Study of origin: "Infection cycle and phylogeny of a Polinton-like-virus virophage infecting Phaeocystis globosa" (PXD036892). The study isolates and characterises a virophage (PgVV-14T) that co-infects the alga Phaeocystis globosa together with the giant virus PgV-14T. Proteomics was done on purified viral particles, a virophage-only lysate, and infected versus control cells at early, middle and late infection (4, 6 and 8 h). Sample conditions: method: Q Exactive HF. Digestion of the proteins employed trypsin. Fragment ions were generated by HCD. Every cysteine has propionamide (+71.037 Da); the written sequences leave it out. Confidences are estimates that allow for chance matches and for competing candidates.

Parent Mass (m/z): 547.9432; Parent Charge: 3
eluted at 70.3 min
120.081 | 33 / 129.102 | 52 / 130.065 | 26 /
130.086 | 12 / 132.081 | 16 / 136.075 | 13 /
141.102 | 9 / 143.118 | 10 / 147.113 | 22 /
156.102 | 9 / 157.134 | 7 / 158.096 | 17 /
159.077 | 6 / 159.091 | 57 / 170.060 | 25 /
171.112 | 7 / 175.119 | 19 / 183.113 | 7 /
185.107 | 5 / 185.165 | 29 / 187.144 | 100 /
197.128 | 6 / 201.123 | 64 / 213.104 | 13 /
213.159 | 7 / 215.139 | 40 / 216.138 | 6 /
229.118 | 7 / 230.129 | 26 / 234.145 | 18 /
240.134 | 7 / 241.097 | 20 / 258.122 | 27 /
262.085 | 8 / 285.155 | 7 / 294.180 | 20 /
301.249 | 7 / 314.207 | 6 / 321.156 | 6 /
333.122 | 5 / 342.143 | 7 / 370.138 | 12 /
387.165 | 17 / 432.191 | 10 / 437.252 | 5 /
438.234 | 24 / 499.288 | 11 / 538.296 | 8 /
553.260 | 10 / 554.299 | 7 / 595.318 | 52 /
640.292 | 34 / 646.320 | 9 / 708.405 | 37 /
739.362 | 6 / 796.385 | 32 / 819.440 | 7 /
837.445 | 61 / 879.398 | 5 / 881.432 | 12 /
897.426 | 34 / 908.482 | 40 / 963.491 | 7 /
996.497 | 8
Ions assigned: {"147.113": "y1+ +K", "234.145": "y2+ +S", "438.234": "y4+ +GF", "553.260": "y5+ +D", "640.292": "y6+ +S", "739.362": "y7+ +V", "796.385": "y8+ +G", "897.426": "y9+ +T", "996.497": "y10+ +V", "215.139": "b2+ +TL", "314.207": "b3+ +V", "499.288": "b5+ +AN", "646.320": "b6+ +M[Oxidation]", "129.102": "y1-H2O+", "130.086": "y1-NH3+", "197.128": "b2-H2O+", "187.144": "a2+", "285.155": "int(VAN)", "333.122": "int(ANM[Oxidation])", "432.191": "int(VANM[Oxidation])", "120.081": "imm F"}
Suggested sequence: TLVANM[Oxidation]VTGVSDGFSK
Probability correct: 99%
Mods: oxidation on M6
Chemical formula: C70H116N18O25S
Theoretical neutral mass: 1640.8080 Da
Error: -0.1 ppm
Share of listed intensity explained: 39%
Bonds covered: 12 of 15
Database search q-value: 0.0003
Observed mass: 1640.808 Da
Looks chimeric with: WAELGTVYR (2+), giving y1+ 175.119, b2+ 258.122, b3+ 387.165, y3+ 437.252, y4+ 538.296, y5+ 595.318, y6+ 708.405, y7+ 837.445, y8+ 908.482